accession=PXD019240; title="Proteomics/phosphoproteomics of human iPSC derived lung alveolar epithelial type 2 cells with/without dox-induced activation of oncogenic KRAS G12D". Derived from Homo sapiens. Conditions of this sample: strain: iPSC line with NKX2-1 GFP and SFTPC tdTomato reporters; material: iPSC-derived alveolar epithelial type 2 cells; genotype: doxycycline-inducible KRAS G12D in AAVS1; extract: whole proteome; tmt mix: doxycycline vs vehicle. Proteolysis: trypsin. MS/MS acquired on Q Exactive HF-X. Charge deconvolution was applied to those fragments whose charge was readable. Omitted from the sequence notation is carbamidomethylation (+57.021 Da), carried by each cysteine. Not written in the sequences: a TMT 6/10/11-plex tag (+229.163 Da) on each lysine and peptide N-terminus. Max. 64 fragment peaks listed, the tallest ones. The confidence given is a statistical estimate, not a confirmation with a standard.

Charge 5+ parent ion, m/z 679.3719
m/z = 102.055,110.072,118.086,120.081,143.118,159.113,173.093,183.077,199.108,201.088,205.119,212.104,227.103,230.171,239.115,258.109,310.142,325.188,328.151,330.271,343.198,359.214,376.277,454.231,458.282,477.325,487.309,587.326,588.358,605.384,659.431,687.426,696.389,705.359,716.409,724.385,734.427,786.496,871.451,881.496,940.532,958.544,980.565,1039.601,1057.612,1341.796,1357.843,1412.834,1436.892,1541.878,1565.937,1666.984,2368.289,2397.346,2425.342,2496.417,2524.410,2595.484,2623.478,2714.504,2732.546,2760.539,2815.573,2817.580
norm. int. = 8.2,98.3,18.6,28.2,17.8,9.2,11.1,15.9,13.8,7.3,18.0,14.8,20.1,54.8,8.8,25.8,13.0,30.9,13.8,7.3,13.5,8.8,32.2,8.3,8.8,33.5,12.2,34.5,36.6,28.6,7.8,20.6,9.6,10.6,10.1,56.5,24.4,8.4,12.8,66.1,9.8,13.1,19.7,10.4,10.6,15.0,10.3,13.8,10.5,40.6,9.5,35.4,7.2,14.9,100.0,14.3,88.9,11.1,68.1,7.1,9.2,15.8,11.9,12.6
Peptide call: EVEHFLKAEPEKNGEVVHTPETSV, probability 0.99
Theoretical neutral mass: 3391.8232 Da; Precursor mass error: -0.0 ppm; Source protein: Monocarboxylate transporter 4 (SLC16A3, O15427); Order not shown by the fragments: L6-K7, P10-E15, T19-T22
Annotation: 2425.342 = b15, 110.072 = immonium H, 2524.410 = b16, 2623.478 = b17, 724.385 = b4, 230.171 = cleaved tag, 1541.878 = b9, 587.326 = b3, 120.081 = immonium F, 227.103 = internal-EP, 118.086 = y1, 205.119 = y2, 183.077 = internal-AE-H2O, 2760.539 = b18, 1341.796 = b7, 2397.346 = a15, 2496.417 = a16, 1412.834 = b8, 328.151 = internal-TPE, 199.108 = internal-TP, 310.142 = internal-TPE-H2O, 871.451 = b5, 487.309 = internal-EK, 2595.484 = a17, 173.093 = internal-AE-CO, 696.389 = a4, 2732.546 = a18, 458.282 = b2, 359.214 = b1, 239.115 = internal-HT, 102.055 = immonium E, 201.088 = internal-AE